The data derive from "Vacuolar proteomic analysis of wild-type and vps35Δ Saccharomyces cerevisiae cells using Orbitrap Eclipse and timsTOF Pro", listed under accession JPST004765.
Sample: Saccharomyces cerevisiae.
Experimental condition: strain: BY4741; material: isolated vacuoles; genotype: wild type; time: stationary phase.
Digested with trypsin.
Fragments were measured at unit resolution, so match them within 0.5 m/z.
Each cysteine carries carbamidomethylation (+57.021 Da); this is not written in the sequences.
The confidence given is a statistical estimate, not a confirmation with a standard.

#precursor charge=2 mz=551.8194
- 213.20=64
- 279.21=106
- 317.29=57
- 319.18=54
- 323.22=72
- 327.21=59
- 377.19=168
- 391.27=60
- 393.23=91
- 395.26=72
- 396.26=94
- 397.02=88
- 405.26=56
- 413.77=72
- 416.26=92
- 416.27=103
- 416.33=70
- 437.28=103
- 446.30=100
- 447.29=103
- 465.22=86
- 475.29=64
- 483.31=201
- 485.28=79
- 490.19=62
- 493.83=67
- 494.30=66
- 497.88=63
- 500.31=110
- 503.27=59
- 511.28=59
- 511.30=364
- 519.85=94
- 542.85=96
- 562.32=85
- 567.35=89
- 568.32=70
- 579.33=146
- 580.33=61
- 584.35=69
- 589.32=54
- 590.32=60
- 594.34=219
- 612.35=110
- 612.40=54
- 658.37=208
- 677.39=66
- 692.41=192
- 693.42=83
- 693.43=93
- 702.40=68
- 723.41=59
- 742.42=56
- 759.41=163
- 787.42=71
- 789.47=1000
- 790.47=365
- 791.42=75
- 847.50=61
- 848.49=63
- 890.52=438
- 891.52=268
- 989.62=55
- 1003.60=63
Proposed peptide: VITPIYHFI (prob. 99%)
Mods: none
Chemical formula: C56H83N11O12
Monoisotopic mass: 1101.6223 Da
Error: +1.8 ppm
Explained intensity: 41%
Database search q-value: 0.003
Protein match: 1,3-beta-glucan synthase component FKS1 (FKS1, P38631)
Location: 357-365
Protein's organism: Saccharomyces cerevisiae
Termini: one end was not made by the enzyme
Stretches of unproven order: F8-I9
Assignments: y6 at 789.47 | y7 at 890.52 | y6 iso1 at 790.47 | y7 iso1 at 891.52 | y5 at 692.41 | y4 at 579.33 | y2 at 279.21 | y3 at 416.27 | precursor-H2O 2+ at 542.85 | b4-H2O at 393.23 | y5 iso1 at 693.42 | y6 2+ at 395.26 | b2 at 213.20 | y8 at 1003.60 | y4 iso1 at 580.33